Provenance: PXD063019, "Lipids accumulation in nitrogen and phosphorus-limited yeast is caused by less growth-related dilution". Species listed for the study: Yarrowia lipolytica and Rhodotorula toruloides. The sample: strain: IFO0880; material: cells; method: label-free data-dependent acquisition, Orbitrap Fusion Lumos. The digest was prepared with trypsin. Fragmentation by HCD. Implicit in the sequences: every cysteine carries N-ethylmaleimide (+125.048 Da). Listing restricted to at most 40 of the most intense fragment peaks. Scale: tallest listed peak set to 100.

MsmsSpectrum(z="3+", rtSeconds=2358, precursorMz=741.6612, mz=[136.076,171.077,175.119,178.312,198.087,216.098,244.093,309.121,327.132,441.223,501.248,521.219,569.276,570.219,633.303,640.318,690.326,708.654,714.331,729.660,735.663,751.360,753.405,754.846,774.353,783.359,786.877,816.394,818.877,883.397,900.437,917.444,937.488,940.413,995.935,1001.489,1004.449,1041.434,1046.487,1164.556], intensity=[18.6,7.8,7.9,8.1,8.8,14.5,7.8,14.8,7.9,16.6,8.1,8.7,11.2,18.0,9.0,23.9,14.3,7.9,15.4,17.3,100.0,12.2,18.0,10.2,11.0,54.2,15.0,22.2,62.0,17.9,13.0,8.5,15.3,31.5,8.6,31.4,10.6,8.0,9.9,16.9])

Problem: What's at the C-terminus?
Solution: R, arginine.

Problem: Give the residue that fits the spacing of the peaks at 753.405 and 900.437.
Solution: The gap amounts to 147.032; the matching residue is methionine (M) with oxidation at residue mass 147.035.

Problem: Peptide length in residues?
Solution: It contains 19 residues.

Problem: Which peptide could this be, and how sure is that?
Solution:
1. QSQNEAGENTYTM(+15.99)LAQHER [very strong, 99%]

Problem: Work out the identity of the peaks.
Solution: precursor-H2O+++ = 735.66 | y14++ = 818.88 | y13++ = 783.36 | y16++ = 940.41 | y8 = 1001.49 | y5 = 640.32 | immonium Y = 136.08 | b5-NH3 = 570.22 | y6 = 753.41 | y15++ = 883.40 | y9 = 1164.56 | y3 = 441.22 | y8-CH4SO = 937.49 | y14-CH4SO++ = 786.88 | b2 = 216.10 | y11++ = 690.33 | y7 = 900.44 | y13-CH4SO++ = 751.36 | y4 = 569.28 | y13-H2O++ = 774.35 | y17++ = 1004.45 | y12++ = 754.85 | y10++ = 633.30 | b2-H2O = 198.09 | y17-NH3++ = 995.94 | y8++ = 501.25 | b10-H2O = 1041.43 | b3-NH3 = 327.13 | y1 = 175.12 | int(NE) = 244.09

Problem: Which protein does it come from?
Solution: RHTO0S06e07712g1_1 (RHTO0S_06e07712g, A0A061AXG4, Rhodotorula toruloides), residues 108 to 126 (not unique: other genes encoding it, 1).